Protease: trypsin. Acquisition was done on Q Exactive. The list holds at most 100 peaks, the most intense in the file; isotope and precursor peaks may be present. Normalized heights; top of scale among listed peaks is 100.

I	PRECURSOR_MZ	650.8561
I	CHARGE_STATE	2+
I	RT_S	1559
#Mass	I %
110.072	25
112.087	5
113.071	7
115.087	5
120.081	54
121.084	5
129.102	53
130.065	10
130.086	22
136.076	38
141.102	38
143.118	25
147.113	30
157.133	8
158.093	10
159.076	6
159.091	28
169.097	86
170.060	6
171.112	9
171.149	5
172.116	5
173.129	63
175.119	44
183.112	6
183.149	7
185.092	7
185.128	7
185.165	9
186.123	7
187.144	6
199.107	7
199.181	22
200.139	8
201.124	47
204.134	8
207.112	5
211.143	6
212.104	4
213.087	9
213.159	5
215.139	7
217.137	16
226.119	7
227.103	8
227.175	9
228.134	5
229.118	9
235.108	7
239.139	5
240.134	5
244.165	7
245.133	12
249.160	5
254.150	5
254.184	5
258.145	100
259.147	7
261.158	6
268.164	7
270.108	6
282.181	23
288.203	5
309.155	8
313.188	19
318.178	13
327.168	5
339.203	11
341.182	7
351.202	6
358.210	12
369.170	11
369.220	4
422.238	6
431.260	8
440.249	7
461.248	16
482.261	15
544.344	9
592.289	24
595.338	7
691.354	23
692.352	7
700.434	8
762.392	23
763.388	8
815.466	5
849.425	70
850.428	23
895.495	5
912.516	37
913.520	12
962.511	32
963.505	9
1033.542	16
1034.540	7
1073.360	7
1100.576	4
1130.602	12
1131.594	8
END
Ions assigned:
mz,ion
175.119,y1 +R
461.248,y4 +GTQ
592.289,y5 +M
691.354,y6 +V
762.392,y7 +A
849.425,y8 +S
962.511,y9 +I
1033.542,y10 +A
1130.602,y11 +P
171.112,b2 +GI
268.164,b3 +P
339.203,b4 +A
158.093,y1-NH3
143.118,a2
240.134,SAV-H2O internal
258.145,SAV internal
282.181,IPA internal
440.249,PAISA internal
112.087,immonium R-NH3
259.147,SAV internal isotope
692.352,y6 isotope
850.428,y8 isotope
1034.540,y10 isotope
Leading candidate: GIPAISAVMGTQR
Certainty: 99%
Mods: none; Theoretical neutral mass: 1299.6969 Da; Mass error: +0.6 ppm; Share of listed intensity explained: 33%; Observed mass: 1299.698 Da; Residues whose order the peaks leave open: G1-I2, G10-Q12